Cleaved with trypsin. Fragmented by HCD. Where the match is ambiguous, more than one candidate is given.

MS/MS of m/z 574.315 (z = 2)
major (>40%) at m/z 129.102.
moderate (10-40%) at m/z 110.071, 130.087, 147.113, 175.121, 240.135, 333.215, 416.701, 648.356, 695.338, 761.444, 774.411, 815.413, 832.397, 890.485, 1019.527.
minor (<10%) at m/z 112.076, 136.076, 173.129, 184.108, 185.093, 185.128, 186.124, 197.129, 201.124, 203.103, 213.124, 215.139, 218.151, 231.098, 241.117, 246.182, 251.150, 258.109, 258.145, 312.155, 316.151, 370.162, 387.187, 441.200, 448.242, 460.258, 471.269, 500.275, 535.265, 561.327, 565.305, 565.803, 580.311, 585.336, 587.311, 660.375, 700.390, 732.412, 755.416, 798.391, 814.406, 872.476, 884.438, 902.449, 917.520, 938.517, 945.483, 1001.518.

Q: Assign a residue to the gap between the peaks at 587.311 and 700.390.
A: With a residue mass of 113.084, leucine or isoleucine (L/I) matches the gap of 113.079.

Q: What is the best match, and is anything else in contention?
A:
#1 KEELSLDSVK: 0.99

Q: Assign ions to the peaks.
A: y1-H2O (129.102), y1-NH3 (130.087), y1 (147.113), int LS-CO (173.129), int LS (201.124), b2-H2O (240.135), b2-NH3 (241.117), y2 (246.182), b2 (258.145), int SLD (316.151), y3 (333.215), b3-NH3 (370.162), b3 (387.187), y4 (448.242), b4 (500.275), y5 (561.327), precursor-H2O^2 (565.305), precursor-NH3^2 (565.803), b5 (587.311), y6 (648.356), b6 (700.390), y7 (761.444), b7-NH3 (798.391), b7 (815.413), y8-H2O (872.476), b8-H2O (884.438), y8 (890.485), b8 (902.449), b9 (1001.518), y9 (1019.527)
Probable second peptide in the scan: TTLHDLYER (2+, m/z 574.29): y1 (175.121), b2 (203.103), y4 (580.311), y5 (695.338), y6 (832.397), y7 (945.483)